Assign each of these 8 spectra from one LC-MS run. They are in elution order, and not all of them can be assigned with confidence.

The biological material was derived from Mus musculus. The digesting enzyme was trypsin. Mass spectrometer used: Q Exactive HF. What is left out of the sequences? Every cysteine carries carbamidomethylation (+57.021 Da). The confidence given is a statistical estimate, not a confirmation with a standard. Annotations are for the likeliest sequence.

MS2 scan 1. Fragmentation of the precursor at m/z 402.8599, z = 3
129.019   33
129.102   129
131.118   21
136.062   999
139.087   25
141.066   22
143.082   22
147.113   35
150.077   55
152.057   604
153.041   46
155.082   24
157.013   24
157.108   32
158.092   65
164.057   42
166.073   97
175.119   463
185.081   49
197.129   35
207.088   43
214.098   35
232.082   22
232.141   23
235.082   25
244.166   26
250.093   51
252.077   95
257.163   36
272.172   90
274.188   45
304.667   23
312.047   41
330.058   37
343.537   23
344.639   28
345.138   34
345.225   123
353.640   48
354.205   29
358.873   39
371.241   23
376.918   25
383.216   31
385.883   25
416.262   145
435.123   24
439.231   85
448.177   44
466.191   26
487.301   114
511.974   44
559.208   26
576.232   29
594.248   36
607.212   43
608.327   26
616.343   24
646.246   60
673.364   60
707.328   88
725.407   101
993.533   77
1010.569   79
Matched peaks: 157.108 (y1-H2O+) | 158.092 (y1-NH3+) | 175.119 (y1+) | 257.163 (y2-NH3+) | 274.188 (y2+) | 345.225 (y3+) | 416.262 (y4+) | 487.301 (y5+) | 616.343 (y6+) | 673.364 (y7+)
Sequence: KS[Phospho]HTGEAAAVR
How sure: leaning
Alternatives: KSHT[Phospho]GEAAAVR (doubtful)
Too few site-determining ions to place the modification firmly.
Protein: Bcl-2-like protein 13 (Bcl2l13, P59017)
Observed mass: 1205.558 Da

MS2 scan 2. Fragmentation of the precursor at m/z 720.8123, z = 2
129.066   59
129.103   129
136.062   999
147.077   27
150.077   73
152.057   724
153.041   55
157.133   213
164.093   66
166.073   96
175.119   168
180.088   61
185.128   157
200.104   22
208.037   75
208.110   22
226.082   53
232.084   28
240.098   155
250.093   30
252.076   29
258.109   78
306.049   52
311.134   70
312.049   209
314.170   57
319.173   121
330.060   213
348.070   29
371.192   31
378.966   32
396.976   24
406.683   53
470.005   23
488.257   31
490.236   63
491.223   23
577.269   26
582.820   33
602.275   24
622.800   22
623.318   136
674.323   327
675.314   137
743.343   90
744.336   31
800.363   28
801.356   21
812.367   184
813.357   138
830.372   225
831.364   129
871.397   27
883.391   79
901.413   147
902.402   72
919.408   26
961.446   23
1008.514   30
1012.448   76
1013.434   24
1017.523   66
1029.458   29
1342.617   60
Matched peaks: 157.133 (a2+) | 175.119 (y1+) | 185.128 (b2+) | 314.170 (b3+) | 319.173 (y3+) | 371.192 (int LEQ) | 490.236 (y5+) | 577.269 (y6+) | 674.323 (y7+) | 743.343 (y8-H3PO4+) | 830.372 (y9-H3PO4+) | 901.413 (y10-H3PO4+)
Sequence: ALEQASS[Phospho]PSGNGSR
How sure: leaning
Alternatives: ALEQAS[Phospho]SPSGNGSR (doubtful)
Too few site-determining ions to place the modification firmly.
Protein: Three-prime repair exonuclease 1 (Trex1, Q91XB0)
Observed mass: 1439.610 Da

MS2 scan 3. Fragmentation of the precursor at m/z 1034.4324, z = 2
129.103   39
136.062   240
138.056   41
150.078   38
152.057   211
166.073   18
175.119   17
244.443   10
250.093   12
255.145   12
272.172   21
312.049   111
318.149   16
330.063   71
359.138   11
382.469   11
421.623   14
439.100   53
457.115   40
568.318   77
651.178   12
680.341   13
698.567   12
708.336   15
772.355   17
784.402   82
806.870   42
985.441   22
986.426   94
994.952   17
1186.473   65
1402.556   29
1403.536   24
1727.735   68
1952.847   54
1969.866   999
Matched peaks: 175.119 (y1+) | 255.145 (y2-NH3+) | 272.172 (y2+) | 568.318 (y5+) | 680.341 (y6-NH3+) | 772.355 (y13++) | 784.402 (y7+) | 806.870 (y14-H3PO4++) | 985.441 (p-H3PO4++) | 1186.473 (b10-H3PO4+) | 1402.556 (b12-H3PO4+) | 1727.735 (y15-H3PO4+)
Sequence: LEDS[Phospho]EREETDSEPQAPR
How sure: fairly confident
Alternatives: none
Chemical formula: C79H127N24O39P
Protein: Battenin (Cln3, Q61124)
Observed mass: 2066.850 Da
Order not fixed by the main ion series: L1-S4, E5-D10, S11-E12, P13-A15

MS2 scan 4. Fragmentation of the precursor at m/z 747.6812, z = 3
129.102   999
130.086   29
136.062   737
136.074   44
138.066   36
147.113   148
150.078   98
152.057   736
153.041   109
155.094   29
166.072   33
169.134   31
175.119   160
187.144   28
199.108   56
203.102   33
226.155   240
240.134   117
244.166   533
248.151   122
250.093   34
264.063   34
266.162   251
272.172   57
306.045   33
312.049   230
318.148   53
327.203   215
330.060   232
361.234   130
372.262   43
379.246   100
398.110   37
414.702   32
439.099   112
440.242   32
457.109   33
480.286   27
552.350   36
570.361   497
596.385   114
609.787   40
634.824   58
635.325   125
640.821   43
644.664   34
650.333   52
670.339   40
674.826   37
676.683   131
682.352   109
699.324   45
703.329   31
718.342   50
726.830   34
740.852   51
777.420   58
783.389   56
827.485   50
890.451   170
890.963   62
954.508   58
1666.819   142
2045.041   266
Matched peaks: 129.102 (y1-H2O+) | 130.086 (y1-NH3+) | 147.113 (y1+) | 226.155 (y2-H2O+) | 244.166 (y2+) | 248.151 (b2-H2O+) | 266.162 (b2+) | 327.203 (int KPT) | 361.234 (b3-H2O+) | 372.262 (y3+) | 379.246 (b3+) | 552.350 (y5-H2O+) | 570.361 (y5+) | 634.824 (y12-H3PO4++) | 777.420 (b7-H3PO4+)
Sequence: HKLTLS[Phospho]DGES[Phospho]GEEKPTKPK
How sure: leaning
Alternatives: HKLT[Phospho]LSDGES[Phospho]GEEKPTKPK (doubtful)
Too few site-determining ions to place the modification firmly.
Protein: Transcriptional regulator ATRX (Atrx, Q61687)
Observed mass: 2240.022 Da

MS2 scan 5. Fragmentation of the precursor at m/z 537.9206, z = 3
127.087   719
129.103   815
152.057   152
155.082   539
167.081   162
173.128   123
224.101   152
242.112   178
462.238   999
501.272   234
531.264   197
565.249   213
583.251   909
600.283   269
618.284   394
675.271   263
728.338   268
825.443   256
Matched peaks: 127.087 (a2+) | 129.103 (y1-H2O+) | 155.082 (b2+) | 224.101 (b3-H2O+) | 242.112 (b3+) | 462.238 (y4+) | 531.264 (y5-H3PO4+) | 618.284 (y6-H3PO4+) | 825.443 (b9+)
Sequence: GPSLKGDLGASS[Phospho]PSMK
How sure: fairly confident
Alternatives: none
Chemical formula: C64H111N18O26PS
Protein: AHNAK nucleoprotein (Ahnak, E9Q616)
Observed mass: 1610.740 Da
Order not fixed by the main ion series: G1-P2, L4-G9, A10-S12, P13-K16

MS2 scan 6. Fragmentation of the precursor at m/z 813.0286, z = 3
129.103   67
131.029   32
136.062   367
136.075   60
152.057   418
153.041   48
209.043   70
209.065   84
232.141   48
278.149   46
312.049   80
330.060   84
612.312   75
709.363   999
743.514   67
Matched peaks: 136.075 (imm Y) | 232.141 (y2+) | 278.149 (y5++) | 612.312 (y6+) | 709.363 (y7+)
Sequence: GRS[Phospho]PPQSSCYGETQIPGPPEGR
How sure: doubtful
Alternatives: GRSPPQS[Phospho]SCYGETQIPGPPEGR (doubtful); GRSPPQSS[Phospho]CYGETQIPGPPEGR (doubtful); GRSPPQSSCYGET[Phospho]QIPGPPEGR (doubtful)
Too few site-determining ions to place the modification firmly.
Observed mass: 2436.064 Da

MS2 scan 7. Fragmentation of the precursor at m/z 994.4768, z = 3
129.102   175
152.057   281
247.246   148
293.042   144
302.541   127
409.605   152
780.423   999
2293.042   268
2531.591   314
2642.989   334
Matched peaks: 129.102 (b2++) | 780.423 (y7+)
Sequence: KKTEEVEVES[Phospho]EEDPILEHPPENPVK
How sure: doubtful
Alternatives: KKT[Phospho]EEVEVESEEDPILEHPPENPVK (doubtful)
Too few site-determining ions to place the modification firmly.
Observed mass: 2980.409 Da

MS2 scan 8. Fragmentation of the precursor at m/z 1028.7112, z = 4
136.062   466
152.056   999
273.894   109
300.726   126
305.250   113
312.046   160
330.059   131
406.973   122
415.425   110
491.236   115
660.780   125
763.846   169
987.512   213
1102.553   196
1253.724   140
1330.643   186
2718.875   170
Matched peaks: 763.846 (b13++) | 987.512 (y8+) | 1102.553 (y9+) | 1330.643 (y11+)
Sequence: FQDDRVTNGVHQEPNTGSS[Phospho]PGS[Phospho]PTLDIDQSIEQLNR
How sure: doubtful
Alternatives: FQDDRVTNGVHQEPNTGS[Phospho]SPGS[Phospho]PTLDIDQSIEQLNR (doubtful); FQDDRVTNGVHQEPNTGS[Phospho]S[Phospho]PGSPTLDIDQSIEQLNR (doubtful)
Too few site-determining ions to place the modification firmly.
Observed mass: 4110.816 Da